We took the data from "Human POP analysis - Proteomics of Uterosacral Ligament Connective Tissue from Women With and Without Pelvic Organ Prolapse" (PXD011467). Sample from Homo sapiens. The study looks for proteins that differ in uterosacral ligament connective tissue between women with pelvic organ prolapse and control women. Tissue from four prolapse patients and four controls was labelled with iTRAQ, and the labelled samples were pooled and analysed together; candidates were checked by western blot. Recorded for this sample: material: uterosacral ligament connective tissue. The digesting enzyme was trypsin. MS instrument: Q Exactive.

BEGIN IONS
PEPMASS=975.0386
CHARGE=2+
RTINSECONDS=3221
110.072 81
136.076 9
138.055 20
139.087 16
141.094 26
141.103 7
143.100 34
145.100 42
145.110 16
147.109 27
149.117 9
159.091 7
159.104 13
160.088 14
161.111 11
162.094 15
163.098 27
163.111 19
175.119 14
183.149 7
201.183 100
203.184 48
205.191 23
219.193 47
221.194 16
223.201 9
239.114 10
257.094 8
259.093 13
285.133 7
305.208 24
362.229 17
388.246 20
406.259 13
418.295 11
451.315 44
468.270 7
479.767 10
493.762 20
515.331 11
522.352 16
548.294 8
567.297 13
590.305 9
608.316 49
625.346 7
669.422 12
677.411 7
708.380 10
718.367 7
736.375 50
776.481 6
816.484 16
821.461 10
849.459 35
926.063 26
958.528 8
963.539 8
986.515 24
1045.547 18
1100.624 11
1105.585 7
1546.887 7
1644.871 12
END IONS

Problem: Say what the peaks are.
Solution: y1 at 451.315, y2 at 522.352, y3 at 669.422, y4 at 816.484, y6 at 1100.624, b1 at 406.259, b3 at 608.316, b4 at 736.375, b5 at 849.459, b6 at 986.515, b6++ at 493.762, b7++ at 567.297, b3-H2O at 590.305, b4-H2O at 718.367, a4 at 708.380, a5 at 821.461, a6 at 958.528, imm H at 110.072

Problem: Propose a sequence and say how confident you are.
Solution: [iTRAQ8plex]-TSDQIHFFFAK[iTRAQ8plex]
How sure: near certain

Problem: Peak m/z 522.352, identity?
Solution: m/z 522.352 = y2; the last 2 residues (AK), charge 1+.

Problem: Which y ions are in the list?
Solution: y1, y2, y3, y4 and y6.

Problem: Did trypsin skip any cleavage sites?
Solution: Count: 0.